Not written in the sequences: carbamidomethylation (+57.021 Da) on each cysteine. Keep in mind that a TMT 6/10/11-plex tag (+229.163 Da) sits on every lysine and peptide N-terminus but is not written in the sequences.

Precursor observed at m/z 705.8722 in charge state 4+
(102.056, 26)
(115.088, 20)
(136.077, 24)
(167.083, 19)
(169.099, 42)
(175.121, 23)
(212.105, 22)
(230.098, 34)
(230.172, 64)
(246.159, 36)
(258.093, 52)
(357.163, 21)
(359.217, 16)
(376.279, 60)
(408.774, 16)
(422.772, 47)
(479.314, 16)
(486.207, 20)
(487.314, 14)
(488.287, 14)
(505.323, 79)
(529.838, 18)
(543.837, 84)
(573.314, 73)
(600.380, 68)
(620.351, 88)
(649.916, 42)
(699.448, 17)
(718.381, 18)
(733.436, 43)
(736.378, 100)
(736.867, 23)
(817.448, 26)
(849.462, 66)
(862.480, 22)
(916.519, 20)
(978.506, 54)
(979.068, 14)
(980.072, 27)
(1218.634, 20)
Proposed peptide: EVDYLETQNPALPCVELDEK - 0.99
Calculated mass: 2819.4305 Da | Intensity explained: 63% | Bonds covered: 11 of 19 | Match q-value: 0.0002 | Observed mass: 2819.460 Da | Residues whose order the peaks leave open: V2-D3, T7-L12, P13-V15
Peak annotations: 376.28 y(1) | 505.32 y(2) | 620.35 y(3) | 733.44 y(4) | 862.48 y(5) | 1218.63 y(8) | 359.22 b(1) | 573.31 b(3) | 736.38 b(4) | 849.46 b(5) | 978.51 b(6) | 487.31 y(2)-H2O | 169.10 PA internal | 212.11 NP internal | 230.10 PC-CO internal | 258.09 PC internal | 357.16 PCV internal | 486.21 PCVE internal | 102.06 immonium E | 136.08 immonium Y | 230.17 intact tag
Probably mixed in: KQELELVVTELEAR (3+), giving 175.12 y(1) | 246.16 y(2) | 488.29 y(4) | 718.38 y(6) | 817.45 y(7) | 916.52 y(8)

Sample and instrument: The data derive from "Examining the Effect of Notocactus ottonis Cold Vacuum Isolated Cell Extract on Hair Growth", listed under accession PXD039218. Experimental condition: organism: Mus musculus; material: skin; treatment: vehicle (propylene glycol, ethanol, water); time: 1 week; fraction: 4. The peptides come from proteins digested with trypsin. The fragmentation method was HCD, and the measurements were made on Q Exactive.